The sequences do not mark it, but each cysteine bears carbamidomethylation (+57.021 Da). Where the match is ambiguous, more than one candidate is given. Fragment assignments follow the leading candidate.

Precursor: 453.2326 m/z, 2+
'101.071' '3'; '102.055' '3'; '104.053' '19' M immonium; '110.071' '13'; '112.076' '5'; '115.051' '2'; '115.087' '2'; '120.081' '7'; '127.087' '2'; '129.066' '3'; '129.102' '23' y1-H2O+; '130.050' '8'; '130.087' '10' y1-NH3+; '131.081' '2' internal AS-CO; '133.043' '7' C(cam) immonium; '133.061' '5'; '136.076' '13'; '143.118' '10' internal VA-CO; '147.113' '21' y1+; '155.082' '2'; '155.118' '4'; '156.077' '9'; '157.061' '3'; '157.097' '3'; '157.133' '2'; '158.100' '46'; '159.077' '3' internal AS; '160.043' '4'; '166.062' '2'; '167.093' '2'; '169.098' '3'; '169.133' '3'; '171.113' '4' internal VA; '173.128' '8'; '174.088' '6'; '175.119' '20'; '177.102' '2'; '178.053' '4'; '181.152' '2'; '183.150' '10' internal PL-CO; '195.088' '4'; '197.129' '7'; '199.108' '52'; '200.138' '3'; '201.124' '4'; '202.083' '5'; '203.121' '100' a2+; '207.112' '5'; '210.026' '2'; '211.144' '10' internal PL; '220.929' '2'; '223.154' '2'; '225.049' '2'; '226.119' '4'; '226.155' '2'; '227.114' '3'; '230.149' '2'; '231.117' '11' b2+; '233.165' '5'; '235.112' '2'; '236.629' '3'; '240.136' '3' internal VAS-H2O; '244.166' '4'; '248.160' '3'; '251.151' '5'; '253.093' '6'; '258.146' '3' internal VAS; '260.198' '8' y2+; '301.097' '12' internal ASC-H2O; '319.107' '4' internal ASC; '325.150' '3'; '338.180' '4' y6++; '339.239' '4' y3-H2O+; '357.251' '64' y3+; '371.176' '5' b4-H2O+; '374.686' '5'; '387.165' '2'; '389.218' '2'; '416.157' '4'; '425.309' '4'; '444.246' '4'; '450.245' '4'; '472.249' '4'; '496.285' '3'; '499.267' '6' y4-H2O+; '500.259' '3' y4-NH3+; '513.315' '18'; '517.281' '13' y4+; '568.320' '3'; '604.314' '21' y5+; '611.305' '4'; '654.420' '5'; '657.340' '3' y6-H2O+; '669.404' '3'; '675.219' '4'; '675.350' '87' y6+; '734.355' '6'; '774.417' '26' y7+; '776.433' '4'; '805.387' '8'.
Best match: MVASCPLK
Confidence in the match: 99%
Modifications: only the fixed ones; Theoretical neutral mass: 904.4510 Da; Explained intensity: 55%; Bonds covered: 7 of 7; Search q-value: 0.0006; Protein's organism: Mus musculus; Order not fixed by the main ion series: none

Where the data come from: Biological source: Mus musculus. Proteins were digested with trypsin. Analysis was carried out on Orbitrap Fusion Lumos. Note that fragments of known charge are reported as if singly charged.